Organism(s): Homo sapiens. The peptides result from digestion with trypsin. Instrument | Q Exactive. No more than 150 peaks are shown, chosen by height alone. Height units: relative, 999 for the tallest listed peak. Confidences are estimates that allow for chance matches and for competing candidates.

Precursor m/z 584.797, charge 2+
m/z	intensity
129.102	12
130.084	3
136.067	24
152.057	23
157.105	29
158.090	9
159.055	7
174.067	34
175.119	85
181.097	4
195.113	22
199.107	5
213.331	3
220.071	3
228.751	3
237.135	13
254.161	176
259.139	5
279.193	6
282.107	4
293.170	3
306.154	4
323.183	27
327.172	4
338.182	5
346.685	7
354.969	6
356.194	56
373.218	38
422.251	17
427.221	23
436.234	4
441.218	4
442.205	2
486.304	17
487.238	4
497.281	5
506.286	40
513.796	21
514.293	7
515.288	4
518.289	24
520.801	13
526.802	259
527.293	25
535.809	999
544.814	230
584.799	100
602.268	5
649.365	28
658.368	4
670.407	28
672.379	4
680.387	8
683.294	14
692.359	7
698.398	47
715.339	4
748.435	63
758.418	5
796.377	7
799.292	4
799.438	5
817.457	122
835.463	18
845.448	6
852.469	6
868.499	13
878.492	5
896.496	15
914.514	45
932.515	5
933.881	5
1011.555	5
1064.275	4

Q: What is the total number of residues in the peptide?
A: Number of residues: 9.

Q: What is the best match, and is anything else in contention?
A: RPS[+79.9663]VYLPTR (very strong, 99%)

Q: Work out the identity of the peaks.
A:
y1-NH3: 158.090
y1: 175.119
internal-PT-H2O: 181.097
internal-PT: 199.107
b2-NH3: 237.135
b2: 254.161
y2-NH3: 259.139
b3-H3PO4: 323.183
y3-NH3: 356.194
y3: 373.218
b4-H3PO4: 422.251
y4: 486.304
precursor-H3PO4^2: 535.809
precursor^2: 584.799
y5: 649.365
b5: 683.294
b6-H3PO4: 698.398
y6: 748.435
b6: 796.377
y7-H3PO4: 817.457
b8-H3PO4: 896.496
y8-H3PO4: 914.514

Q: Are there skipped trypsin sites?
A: No.

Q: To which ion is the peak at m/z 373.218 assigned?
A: What appears at m/z 373.218 is y3, namely the last 3 residues (PTR), charge 1+.

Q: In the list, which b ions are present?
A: b2, b5 and b6.

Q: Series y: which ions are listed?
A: y1, y3, y4, y5 and y6.